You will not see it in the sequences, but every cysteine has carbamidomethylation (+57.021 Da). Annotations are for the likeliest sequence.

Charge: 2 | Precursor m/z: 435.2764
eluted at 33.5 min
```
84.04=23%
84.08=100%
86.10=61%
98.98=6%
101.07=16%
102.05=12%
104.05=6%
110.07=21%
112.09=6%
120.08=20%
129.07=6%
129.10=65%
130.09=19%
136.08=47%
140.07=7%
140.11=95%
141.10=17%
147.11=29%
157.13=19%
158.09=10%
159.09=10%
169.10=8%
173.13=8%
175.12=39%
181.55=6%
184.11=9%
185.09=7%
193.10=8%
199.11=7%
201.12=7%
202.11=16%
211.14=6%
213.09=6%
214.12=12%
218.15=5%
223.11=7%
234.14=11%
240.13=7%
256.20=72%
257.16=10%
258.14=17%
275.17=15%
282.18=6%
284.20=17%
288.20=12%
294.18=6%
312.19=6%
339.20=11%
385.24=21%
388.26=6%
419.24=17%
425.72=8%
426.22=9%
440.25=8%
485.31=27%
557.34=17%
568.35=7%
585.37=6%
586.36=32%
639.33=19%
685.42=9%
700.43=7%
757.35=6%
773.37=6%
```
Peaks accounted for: 147.11: y1 +K, 275.17: y2 +Q, 388.26: y3 +L, 485.31: y4 +P, 586.36: y5 +T, 685.42: y6 +V, 284.20: b2 +K[Propionyl]V, 385.24: b3 +T, 129.10: y1-H2O, 130.09: y1-NH3, 257.16: y2-H2O, 258.14: y2-NH3, 568.35: y5-H2O, 157.13: a1, 256.20: a2, 294.18: int. TPL-H2O, 312.19: int. TPL, 339.20: int. PLQ, 440.25: int. TPLQ, 84.04: immonium Q-NH3, 84.08: immonium K-NH3, 86.10: immonium L/I, 101.07: immonium Q
Suggested sequence: K[Propionyl]VTPLQK
Confidence in the match: 0.90
Modified residues: propionylation on K1
Elemental formula: C40H72N10O11
Matched intensity: 52%
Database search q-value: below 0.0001
Source protein: FAST kinase domain-containing protein 4 (TBRG4, Q969Z0)
Order not shown by the fragments: none

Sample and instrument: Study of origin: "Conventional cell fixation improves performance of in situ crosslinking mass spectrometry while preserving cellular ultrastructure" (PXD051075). Organisms in this study: Escherichia coli and Homo sapiens. Recorded for this sample: strain: A549; material: cells; treatment: no fixation; dose: 1 mM labeling reagent; time: 30 min labeling; medium: Ham's F-12K with 10% FBS. Digestion of the proteins employed trypsin. Spectra from Orbitrap Eclipse, fragmentation method HCD.